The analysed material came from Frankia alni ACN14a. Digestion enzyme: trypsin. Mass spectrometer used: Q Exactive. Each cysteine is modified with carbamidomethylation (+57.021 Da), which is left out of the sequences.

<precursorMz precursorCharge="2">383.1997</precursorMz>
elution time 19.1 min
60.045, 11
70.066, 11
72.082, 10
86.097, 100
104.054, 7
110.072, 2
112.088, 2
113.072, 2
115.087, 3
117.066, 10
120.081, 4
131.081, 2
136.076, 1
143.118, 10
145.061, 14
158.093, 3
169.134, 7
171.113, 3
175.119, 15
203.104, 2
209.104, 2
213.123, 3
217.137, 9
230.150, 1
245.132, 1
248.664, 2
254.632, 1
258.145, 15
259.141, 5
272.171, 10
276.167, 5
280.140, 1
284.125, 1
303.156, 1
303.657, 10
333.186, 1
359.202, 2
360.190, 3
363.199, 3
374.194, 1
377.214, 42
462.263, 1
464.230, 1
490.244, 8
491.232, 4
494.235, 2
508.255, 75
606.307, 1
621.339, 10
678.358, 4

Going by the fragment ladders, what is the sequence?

In neutral form, the 2+ precursor at m/z 383.1997 has a mass of 764.385 Da.

In the y series, reading runs from the C-terminus and begins at water plus a proton (19.018):
y1 175.119: +156.101 = R
y2 276.167: +101.048 = T
y3 377.214: +101.047 = T
y4 508.255: +131.041 = M
y5 621.339: +113.084 = L/I
y6 678.358: +57.019 = G
Beyond the last y ion, up to the whole peptide (MH+): 87.03 = S

Starting from a proton (1.007), the b series reads from the N-terminus:
b2 145.061: +144.054 = a gap, perhaps G + S
b3 258.145: +113.084 = L/I

We match the spectrum to SGLMTTR, calculated mass 764.385 Da. The steps do not tell L from I, so the letters chosen there are not shown by the ladders.

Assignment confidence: near certain, 99%
Annotated peaks: 60.045 is a1, 86.097 is imm L/I, 104.054 is imm M, 112.088 is imm R-NH3, 117.066 is a2, 143.118 is internal-GL-CO, 145.061 is b2, 158.093 is y1-NH3, 171.113 is internal-GL, 175.119 is y1, 203.104 is internal-TT, 217.137 is internal-LM-CO, 230.150 is a3, 245.132 is internal-LM, 254.632 is y4++, 258.145 is b3, 259.141 is y2-NH3, 276.167 is y2, 359.202 is y3-H2O, 360.190 is y3-NH3, 374.194 is precursor-H2O++, 377.214 is y3, 490.244 is y4-H2O, 491.232 is y4-NH3, 508.255 is y4, 621.339 is y5, 678.358 is y6